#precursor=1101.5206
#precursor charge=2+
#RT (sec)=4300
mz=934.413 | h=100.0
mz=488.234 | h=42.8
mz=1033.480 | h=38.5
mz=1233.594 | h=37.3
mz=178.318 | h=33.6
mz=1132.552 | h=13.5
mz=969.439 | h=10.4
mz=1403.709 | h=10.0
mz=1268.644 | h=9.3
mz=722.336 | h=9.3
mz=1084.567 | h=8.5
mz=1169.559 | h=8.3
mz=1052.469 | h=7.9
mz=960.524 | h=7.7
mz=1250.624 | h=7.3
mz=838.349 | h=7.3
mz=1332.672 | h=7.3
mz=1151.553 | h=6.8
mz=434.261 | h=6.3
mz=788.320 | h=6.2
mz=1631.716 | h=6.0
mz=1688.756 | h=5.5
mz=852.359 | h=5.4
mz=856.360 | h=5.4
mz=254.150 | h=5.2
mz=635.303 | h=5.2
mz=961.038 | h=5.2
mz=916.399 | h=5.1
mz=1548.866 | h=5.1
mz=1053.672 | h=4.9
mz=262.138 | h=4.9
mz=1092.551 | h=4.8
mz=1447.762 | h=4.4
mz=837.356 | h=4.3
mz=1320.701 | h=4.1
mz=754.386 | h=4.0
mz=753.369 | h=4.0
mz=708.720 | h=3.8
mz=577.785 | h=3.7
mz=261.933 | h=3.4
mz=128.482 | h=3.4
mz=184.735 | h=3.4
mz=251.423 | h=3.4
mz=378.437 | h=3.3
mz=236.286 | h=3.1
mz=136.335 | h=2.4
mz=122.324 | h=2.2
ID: LTGAGGGGC[Nethylmaleimide]AVTVVPDSFPEDK [0.99]
Mods: N-ethylmaleimide on C9; Elemental formula: C95H148N24O34S; Monoisotopic mass: 2201.0310 Da; Matched intensity: 70%; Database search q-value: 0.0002
Explained peaks: 254.150 is b3-H2O; 262.138 is y2; 488.234 is y4; 635.303 is y5; 722.336 is y6; 837.356 is y7; 852.359 is b10-H2O; 916.399 is y8-H2O; 934.413 is y8; 969.439 is b11; 1033.480 is y9; 1052.469 is b12-H2O; 1132.552 is y10; 1151.553 is b13-H2O; 1169.559 is b13; 1233.594 is y11; 1250.624 is b14-H2O; 1268.644 is b14; 1332.672 is y12; 1403.709 is y13; 1688.756 is y15

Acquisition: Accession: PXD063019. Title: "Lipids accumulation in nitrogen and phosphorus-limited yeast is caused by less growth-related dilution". Species listed for the study: Yarrowia lipolytica and Rhodotorula toruloides. Conditions of this sample: strain: IFO0880; material: cells; method: label-free data-dependent acquisition, Orbitrap Fusion Lumos. Enzyme used for proteolysis: trypsin. Fragmentation technique: HCD.